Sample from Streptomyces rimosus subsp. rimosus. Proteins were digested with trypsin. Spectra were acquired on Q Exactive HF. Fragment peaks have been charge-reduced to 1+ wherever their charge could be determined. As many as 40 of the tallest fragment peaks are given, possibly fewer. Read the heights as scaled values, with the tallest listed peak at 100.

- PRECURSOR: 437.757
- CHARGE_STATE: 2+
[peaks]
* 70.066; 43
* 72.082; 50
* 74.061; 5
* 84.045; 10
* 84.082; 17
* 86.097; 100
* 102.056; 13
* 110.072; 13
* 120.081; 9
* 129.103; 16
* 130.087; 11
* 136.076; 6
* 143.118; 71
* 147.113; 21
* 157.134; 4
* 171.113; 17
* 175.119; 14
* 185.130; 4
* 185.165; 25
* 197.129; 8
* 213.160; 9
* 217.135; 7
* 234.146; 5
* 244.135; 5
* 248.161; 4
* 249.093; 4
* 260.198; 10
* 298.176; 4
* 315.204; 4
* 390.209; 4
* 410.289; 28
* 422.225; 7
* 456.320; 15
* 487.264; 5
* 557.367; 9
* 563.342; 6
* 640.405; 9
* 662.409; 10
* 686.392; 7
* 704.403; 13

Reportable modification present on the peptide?
Yes: oxidation on M3.

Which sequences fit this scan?
1. GLM[Oxidation]TPVIK 99%

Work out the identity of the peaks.
70.066 imm P | 72.082 imm V | 74.061 imm T | 84.082 imm K-NH3 | 86.097 imm L/I | 129.103 y1-H2O | 130.087 y1-NH3 | 143.118 a2 | 147.113 y1 | 171.113 b2 | 185.165 internal VI-CO | 197.129 internal PV | 213.160 internal VI | 249.093 internal M[Oxidation]T | 260.198 y2 | 298.176 internal TPV | 456.320 y4 | 557.367 y5 | 640.405 y6-CH4SO | 686.392 y6-H2O | 704.403 y6

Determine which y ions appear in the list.
y1, y2, y4, y5 and y6.

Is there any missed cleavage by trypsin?
No.

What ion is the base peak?
Peak at m/z 86.097, assigned imm L/I: the immonium ion of leucine or isoleucine.

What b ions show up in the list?
b2.